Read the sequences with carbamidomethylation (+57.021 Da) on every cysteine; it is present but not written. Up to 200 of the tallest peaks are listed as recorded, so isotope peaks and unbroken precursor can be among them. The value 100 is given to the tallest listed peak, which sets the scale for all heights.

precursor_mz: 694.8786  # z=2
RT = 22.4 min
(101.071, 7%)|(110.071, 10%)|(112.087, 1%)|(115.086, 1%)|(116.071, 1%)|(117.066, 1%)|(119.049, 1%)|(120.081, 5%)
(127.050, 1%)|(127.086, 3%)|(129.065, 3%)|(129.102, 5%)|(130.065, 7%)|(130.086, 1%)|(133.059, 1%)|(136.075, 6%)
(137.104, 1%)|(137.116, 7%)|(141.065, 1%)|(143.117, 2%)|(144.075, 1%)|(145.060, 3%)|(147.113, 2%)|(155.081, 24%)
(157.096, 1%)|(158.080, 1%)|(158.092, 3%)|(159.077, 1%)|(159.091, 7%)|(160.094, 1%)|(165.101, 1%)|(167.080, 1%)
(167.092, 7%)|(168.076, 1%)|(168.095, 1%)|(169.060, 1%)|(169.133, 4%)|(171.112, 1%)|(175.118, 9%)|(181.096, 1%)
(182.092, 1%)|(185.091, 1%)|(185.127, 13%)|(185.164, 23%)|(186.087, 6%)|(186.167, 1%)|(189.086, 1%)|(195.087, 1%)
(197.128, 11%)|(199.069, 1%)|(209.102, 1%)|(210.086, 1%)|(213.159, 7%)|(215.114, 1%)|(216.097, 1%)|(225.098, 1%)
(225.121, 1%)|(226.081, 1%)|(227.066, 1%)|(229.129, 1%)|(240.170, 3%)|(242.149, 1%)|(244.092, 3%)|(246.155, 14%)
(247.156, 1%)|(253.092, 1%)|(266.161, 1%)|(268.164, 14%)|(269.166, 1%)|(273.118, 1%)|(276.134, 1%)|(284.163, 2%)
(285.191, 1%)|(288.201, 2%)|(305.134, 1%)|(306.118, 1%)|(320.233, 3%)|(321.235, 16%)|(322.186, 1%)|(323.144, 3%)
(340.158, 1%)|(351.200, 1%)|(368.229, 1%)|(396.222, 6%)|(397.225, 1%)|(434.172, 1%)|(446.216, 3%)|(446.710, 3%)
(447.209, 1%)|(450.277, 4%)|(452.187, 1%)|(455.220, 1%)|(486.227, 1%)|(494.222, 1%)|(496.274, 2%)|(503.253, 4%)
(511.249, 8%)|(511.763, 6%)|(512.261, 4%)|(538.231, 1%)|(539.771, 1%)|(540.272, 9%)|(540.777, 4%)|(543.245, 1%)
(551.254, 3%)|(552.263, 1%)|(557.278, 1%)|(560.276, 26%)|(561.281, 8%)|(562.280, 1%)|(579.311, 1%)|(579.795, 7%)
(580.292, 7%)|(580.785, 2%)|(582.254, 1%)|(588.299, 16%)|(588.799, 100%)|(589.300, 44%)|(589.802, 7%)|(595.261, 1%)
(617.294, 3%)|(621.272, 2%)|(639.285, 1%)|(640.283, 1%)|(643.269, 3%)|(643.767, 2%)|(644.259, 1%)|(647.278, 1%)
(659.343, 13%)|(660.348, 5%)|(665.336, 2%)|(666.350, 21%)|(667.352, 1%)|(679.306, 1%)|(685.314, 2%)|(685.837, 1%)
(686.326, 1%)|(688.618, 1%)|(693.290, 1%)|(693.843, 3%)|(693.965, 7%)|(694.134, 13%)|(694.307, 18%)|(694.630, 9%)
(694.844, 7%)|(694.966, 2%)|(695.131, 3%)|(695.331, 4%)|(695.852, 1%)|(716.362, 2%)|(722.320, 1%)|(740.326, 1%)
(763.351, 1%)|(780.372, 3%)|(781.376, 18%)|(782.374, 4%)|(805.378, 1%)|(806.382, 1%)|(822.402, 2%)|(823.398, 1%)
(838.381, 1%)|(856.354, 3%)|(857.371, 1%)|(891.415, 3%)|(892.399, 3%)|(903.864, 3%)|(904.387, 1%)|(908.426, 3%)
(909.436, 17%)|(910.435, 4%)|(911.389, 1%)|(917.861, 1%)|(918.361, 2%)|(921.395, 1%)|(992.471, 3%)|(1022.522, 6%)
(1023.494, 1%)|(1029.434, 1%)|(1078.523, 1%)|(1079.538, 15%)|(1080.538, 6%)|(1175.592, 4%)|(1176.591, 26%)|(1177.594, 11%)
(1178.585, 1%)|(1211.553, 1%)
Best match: LVPGLQDSEEK[Label:13C(6)15N(2)]R[Label:13C(6)15N(4)] [0.99]
PTMs: a heavy SILAC label on K11 and a heavy SILAC label on R12; Precursor mass error: +0.0 ppm; Share of listed intensity explained: 57%; Bonds covered: 9 of 11; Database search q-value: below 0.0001; Protein's organism: Homo sapiens; Measured neutral mass: 1387.743 Da
Ions assigned: 185.127 y1; 321.235 y2; 450.277 y3; 666.350 y5; 781.376 y6; 909.436 y7; 455.220 y7(2+); 1022.522 y8; 511.763 y8(2+); 1079.538 y9; 540.272 y9(2+); 1176.591 y10; 588.799 y10(2+); 213.159 b2; 892.399 y7-NH3; 446.216 y7-H2O(2+); 446.710 y7-NH3(2+); 503.253 y8-NH3(2+); 579.795 y10-H2O(2+); 185.164 a2; 127.086 internal PG-CO; 143.117 internal GL-CO; 155.081 internal PG; 169.133 internal VP-CO; 171.112 internal GL; 197.128 internal VP; 216.097 internal QD-CO; 242.149 internal LQ; 244.092 internal QD; 268.164 internal PGL; 396.222 internal PGLQ; 511.249 internal PGLQD; 101.071 Imm-Q; 186.167 a2 iso1; 269.166 internal PGL iso1; 397.225 internal PGLQ iso1; 447.209 y7-NH3(2+) iso1; 512.261 y8(2+) iso1; 540.777 y9(2+) iso1; 580.292 y10-H2O(2+) iso1; 589.300 y10(2+) iso1; 589.802 y10(2+) iso2; 667.352 y5 iso1; 782.374 y6 iso1; 910.435 y7 iso1; 1080.538 y9 iso1; 1177.594 y10 iso1

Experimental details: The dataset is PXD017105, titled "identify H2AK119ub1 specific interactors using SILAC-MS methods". Sampled organism(s): Homo sapiens. The sample: strain: HEK293T; material: nuclear extract pull-down; extract: mononucleosome pull-down, in-gel digest; bait: H2AK119ub1 mononucleosome and unmodified H2A mononucleosome mixed. Cleavage enzyme: trypsin. Spectra were recorded on Q Exactive using HCD fragmentation.